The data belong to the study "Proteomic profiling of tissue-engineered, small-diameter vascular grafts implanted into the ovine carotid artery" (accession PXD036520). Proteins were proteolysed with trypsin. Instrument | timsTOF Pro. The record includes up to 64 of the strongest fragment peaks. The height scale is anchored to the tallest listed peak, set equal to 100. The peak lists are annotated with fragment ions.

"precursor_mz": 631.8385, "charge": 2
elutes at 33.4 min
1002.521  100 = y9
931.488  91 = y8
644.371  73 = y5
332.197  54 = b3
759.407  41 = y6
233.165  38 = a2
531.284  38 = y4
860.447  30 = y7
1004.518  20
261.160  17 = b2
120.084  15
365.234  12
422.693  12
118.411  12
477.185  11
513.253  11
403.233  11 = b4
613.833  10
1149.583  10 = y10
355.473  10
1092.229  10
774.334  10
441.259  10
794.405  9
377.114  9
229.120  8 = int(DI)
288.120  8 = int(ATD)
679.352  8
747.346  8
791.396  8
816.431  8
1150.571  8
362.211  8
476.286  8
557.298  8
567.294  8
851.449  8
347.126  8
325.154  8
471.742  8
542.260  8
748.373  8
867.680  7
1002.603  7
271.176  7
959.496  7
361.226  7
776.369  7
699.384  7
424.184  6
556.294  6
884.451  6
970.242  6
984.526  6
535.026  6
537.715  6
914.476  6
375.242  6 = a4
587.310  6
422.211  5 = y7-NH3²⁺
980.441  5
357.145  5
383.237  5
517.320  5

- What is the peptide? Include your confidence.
  LFAATDINLER
Probability correct: 0.99